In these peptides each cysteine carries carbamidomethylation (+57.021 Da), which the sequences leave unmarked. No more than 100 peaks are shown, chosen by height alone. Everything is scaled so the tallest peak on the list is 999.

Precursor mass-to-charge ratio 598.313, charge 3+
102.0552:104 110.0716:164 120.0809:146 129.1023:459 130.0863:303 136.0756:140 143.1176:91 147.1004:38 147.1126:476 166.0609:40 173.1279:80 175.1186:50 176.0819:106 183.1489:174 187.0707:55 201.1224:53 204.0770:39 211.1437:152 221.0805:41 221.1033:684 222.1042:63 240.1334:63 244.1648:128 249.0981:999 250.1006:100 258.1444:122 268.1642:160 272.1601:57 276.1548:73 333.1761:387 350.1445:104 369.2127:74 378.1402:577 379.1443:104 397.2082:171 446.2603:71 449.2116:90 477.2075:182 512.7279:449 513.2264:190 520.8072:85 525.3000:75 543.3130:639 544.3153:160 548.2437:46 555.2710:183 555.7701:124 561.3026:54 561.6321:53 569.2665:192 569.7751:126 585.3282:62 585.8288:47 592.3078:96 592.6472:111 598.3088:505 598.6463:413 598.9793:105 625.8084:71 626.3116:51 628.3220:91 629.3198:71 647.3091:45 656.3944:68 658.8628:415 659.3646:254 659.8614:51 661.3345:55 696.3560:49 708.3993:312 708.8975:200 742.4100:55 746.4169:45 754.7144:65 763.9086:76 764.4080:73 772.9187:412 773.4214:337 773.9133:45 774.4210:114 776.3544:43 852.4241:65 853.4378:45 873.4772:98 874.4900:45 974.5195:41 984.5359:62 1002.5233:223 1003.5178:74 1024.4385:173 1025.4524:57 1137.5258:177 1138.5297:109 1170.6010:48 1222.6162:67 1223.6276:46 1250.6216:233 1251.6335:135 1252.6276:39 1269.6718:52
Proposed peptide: [Gln->pyro-Glu]-QHEVFERDIIPLGEK
ID confidence: secure, 99%
PTMs: cyclisation to pyroglutamate on the N-terminus
Share of listed intensity explained: 81%
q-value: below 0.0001
Precursor neutral mass: 1791.917 Da
Stretches of unproven order: R7-D8
Fragment assignments: 102.0552 [imm E]; 110.0716 [imm H]; 120.0809 [imm F]; 129.1023 [y1-H2O]; 130.0863 [y1-NH3]; 147.1126 [y1]; 183.1489 [internal IP-CO]; 187.0707 [internal GE]; 211.1437 [internal IP]; 221.1033 [a2]; 222.1042 [a2 iso1]; 249.0981 [b2]; 250.1006 [b2 iso1]; 258.1444 [y2-H2O]; 268.1642 [internal PLG]; 272.1601 [y5++]; 276.1548 [y2]; 333.1761 [y3]; 350.1445 [a3]; 378.1402 [b3]; 379.1443 [b3 iso1]; 397.2082 [internal PLGE]; 446.2603 [y4]; 449.2116 [a4]; 477.2075 [b4]; 512.7279 [b8++]; 513.2264 [b8++ iso1]; 520.8072 [y9++]; 525.3000 [y5-H2O]; 543.3130 [y5]; 544.3153 [y5 iso1]; 548.2437 [internal FERD]; 561.3026 [y14+++]; 561.6321 [y14+++ iso1]; 569.2665 [b9++]; 585.3282 [y10++]; 585.8288 [y10++ iso1]; 592.3078 [prec-H2O+++]; 592.6472 [prec-H2O+++ iso1]; 598.3088 [prec+++]; 598.6463 [prec+++ iso1]; 598.9793 [prec+++ iso2]; 625.8084 [b10++]; 626.3116 [b10++ iso1]; 656.3944 [y6]; 658.8628 [y11++]; 659.3646 [y11++ iso1]; 659.8614 [y11++ iso2]; 708.3993 [y12++]; 708.8975 [y12++ iso1]; 763.9086 [y13-H2O++]; 764.4080 [y13-H2O++ iso1]; 772.9187 [y13++]; 773.4214 [y13++ iso1]; 1024.4385 [b8]; 1137.5258 [b9]; 1138.5297 [b9 iso1]; 1222.6162 [a10]; 1223.6276 [a10 iso1]; 1250.6216 [b10]; 1251.6335 [b10 iso1]; 1252.6276 [b10 iso2]

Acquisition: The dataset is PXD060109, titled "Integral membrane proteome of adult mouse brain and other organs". Organism of origin: Mus musculus. Recorded for this sample: genotype: wild type; material: heart; extract: integral membrane fraction (carbonate-extracted); time: adult. Digestion: trypsin.